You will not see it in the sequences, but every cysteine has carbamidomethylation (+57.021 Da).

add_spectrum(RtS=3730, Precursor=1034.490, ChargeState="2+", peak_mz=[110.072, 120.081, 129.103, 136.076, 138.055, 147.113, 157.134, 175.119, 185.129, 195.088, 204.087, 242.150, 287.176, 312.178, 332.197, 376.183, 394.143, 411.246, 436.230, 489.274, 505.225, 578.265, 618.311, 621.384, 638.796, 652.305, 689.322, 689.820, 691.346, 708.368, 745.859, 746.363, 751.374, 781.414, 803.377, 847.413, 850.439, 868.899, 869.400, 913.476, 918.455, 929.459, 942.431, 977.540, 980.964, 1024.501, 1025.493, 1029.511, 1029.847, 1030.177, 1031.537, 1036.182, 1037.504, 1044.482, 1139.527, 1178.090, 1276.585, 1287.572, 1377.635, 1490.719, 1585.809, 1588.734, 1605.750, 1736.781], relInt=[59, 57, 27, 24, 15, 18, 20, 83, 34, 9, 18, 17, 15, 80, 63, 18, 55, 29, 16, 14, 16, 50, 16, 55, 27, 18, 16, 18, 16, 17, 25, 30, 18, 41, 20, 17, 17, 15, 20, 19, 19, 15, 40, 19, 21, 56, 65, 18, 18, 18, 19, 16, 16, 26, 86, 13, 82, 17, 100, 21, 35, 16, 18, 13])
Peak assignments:
* 110.072 = immonium H
* 120.081 = immonium F
* 157.134 = a2
* 175.119 = y1
* 185.129 = b2
* 312.178 = y2
* 332.197 = b3
* 394.143 = internal-FMD
* 411.246 = y3
* 578.265 = b5
* 621.384 = y5
* 638.796 = y10(2+)
* 689.322 = y11(2+)
* 689.820 = y11(2+) 13C
* 691.346 = b6
* 745.859 = y12(2+)
* 746.363 = y12(2+) 13C
* 781.414 = y6
* 803.377 = y13(2+)
* 868.899 = y14(2+)
* 869.400 = y14(2+) 13C
* 929.459 = b8
* 942.431 = y15(2+)
* 1024.501 = y8
* 1025.493 = p-18(2+)
* 1044.482 = b9
* 1139.527 = y9
* 1276.585 = y10
* 1287.572 = b11
* 1377.635 = y11
* 1490.719 = y12
* 1588.734 = y13-17
* 1605.750 = y13
* 1736.781 = y14
Peptide call: ALFMDITHDNECPIVHR 0.99
PTMs: only the fixed ones
Formula: C89H138N26O27S2
Matched intensity: 72%
Backbone bonds with an ion: 13 of 16
Organism: Homo sapiens

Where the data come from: The sample comes from Homo sapiens. Ion dissociation was performed by HCD.